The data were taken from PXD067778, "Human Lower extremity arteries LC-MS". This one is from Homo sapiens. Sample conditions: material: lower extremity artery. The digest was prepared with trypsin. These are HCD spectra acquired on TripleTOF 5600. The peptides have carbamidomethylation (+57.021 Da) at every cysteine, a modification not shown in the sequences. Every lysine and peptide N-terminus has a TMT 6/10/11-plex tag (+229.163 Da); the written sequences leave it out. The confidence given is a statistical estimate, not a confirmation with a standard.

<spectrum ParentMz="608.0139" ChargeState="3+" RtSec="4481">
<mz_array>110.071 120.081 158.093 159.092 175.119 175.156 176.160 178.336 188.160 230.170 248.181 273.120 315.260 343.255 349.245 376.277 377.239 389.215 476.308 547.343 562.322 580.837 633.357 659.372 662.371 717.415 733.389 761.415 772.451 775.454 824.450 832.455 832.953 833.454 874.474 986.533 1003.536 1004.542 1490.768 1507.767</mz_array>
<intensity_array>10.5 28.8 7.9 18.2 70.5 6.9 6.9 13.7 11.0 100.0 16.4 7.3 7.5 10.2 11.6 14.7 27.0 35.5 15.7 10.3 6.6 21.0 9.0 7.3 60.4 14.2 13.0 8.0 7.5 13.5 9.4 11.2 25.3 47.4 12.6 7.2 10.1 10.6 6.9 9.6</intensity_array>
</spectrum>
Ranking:
* FVADLWKDVDR - high, 99%
Formula: C79[13C]8H134N18[15N]2O22
Theoretical neutral mass: 1821.0191 Da
Mass error: +0.4 ppm
Explained intensity: 62%
Cleavages seen: 7 of 10
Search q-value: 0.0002
Protein: Myosin-11 (MYH11, P35749)
Taxon: Homo sapiens
Marked peaks:
- immonium F, 120.081
- y1-NH3, 158.093
- immonium W, 159.092
- y1, 175.119
- cleaved tag, 230.170
- y2-NH3, 273.120
- a1, 349.245
- b1, 377.239
- y3, 389.215
- b2, 476.308
- b3, 547.343
- y7++, 580.837
- int(WKD), 659.372
- b4, 662.371
- b8++, 717.415
- int(DLWK), 772.451
- b5, 775.454